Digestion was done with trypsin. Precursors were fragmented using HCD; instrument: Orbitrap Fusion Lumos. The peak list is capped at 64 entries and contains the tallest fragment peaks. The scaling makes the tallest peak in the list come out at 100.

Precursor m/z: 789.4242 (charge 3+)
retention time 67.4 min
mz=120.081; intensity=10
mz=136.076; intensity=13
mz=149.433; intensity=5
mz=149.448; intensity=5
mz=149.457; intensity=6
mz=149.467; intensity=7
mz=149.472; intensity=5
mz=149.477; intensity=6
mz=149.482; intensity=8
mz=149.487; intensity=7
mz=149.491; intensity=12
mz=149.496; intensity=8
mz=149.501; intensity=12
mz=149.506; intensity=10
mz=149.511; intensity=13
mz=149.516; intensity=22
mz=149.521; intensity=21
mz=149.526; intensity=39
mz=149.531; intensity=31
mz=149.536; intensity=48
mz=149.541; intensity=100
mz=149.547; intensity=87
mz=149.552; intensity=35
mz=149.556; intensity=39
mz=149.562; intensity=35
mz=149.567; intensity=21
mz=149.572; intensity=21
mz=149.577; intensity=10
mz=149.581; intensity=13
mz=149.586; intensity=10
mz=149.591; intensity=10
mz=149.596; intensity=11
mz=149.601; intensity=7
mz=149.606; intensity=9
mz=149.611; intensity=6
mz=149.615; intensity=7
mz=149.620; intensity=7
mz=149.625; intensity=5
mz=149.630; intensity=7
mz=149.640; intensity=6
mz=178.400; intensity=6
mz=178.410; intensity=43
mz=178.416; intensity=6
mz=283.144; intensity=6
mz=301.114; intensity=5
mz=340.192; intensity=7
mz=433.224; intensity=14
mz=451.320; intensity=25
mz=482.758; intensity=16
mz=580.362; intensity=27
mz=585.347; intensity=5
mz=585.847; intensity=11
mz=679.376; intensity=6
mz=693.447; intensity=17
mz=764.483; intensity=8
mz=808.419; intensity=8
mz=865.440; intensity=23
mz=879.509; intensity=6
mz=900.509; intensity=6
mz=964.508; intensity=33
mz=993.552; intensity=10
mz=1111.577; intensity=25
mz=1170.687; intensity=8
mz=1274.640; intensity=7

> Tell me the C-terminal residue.
K = lysine.

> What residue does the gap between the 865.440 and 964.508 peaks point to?
The separation is 99.068, consistent with valine (V) at residue mass 99.068.

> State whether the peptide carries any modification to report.
Yes, report a TMTpro tag on the N-terminus, oxidation on M1 and a TMTpro tag on K15.

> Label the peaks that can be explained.
immonium F = 120.081, immonium Y = 136.076, int NDA = 301.114, y1 = 451.320, y2 = 580.362, b3 = 679.376, y3 = 693.447, y4 = 764.483, b4 = 808.419, b5 = 865.440, y5 = 879.509, b6-CH4SO = 900.509, b6 = 964.508, y6 = 993.552, b7 = 1111.577, b8 = 1274.640

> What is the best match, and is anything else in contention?
[+304.2071]-M[+15.9949]QVEGVFYVNDALEK[+304.2071]
Certainty: 99%

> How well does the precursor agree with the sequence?
The calculated m/z comes out at 789.4234, for an error of +1.0 ppm.